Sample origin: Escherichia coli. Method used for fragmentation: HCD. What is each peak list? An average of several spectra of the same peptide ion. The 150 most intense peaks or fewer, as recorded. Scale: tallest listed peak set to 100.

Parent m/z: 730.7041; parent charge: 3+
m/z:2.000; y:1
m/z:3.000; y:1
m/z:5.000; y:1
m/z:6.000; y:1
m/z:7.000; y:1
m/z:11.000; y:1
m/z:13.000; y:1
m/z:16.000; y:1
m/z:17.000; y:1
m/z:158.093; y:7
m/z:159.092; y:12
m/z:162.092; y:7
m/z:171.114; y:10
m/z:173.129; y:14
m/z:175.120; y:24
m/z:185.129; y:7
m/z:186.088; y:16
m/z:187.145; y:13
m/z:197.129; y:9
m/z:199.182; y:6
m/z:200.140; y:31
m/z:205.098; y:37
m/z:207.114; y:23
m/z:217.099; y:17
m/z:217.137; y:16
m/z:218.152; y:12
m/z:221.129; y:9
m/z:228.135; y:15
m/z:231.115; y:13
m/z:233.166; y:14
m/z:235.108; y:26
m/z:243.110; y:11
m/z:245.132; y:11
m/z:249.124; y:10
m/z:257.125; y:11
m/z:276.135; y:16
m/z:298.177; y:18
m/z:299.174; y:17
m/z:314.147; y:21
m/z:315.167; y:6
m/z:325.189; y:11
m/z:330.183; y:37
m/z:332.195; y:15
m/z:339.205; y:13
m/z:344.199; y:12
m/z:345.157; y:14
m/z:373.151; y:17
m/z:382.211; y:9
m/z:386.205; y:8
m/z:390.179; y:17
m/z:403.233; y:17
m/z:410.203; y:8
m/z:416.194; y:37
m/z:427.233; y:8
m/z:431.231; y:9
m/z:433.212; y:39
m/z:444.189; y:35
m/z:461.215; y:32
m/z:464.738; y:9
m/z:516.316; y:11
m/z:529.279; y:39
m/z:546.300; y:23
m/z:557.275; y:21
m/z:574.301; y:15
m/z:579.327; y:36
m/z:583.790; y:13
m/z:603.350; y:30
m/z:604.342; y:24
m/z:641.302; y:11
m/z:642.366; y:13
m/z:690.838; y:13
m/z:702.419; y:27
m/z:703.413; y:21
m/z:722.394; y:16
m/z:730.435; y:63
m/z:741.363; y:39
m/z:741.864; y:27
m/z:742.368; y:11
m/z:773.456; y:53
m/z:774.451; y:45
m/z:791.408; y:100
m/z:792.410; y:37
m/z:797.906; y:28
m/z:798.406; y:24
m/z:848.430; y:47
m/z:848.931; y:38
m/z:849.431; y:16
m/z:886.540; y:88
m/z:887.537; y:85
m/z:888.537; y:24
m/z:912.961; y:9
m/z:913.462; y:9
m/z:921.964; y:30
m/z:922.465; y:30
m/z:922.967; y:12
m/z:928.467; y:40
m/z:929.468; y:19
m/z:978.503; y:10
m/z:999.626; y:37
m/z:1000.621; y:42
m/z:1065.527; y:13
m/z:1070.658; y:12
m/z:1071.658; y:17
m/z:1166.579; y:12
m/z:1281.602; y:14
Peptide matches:
1) FSLFTLTVDTHHPDGFISR, probability 0.99
Mods: none
Theoretical neutral mass: 2189.0906 Da
Intensity explained: 38%
Bond coverage: 13 of 18
From protein: Phosphoglycerol transferase I (mdoB, P39401)
Location: 326-344
Residues whose order the peaks leave open: F1-S2, P13-D14, G15-S18
Matched peaks:
158.093 → y1-NH3
175.120 → y1
207.114 → a2
217.099 → b2-H2O
235.108 → b2
330.183 → b3-H2O
433.212 → internal DGFI
464.738 → y8++
579.327 → y5
583.790 → y10++
641.302 → y11++
690.838 → y12++
741.363 → y13++
741.864 → y13++ 13C
742.368 → y13++ 13C2
791.408 → y7
792.410 → y7 13C
797.906 → y14++
798.406 → y14++ 13C
848.430 → y15++
848.931 → y15++ 13C
849.431 → y15++ 13C2
912.961 → y16-H2O++
913.462 → y16-H2O++ 13C
921.964 → y16++
922.465 → y16++ 13C
922.967 → y16++ 13C2
928.467 → y8
929.468 → y8 13C
978.503 → y17++
1065.527 → y9
1166.579 → y10
1281.602 → y11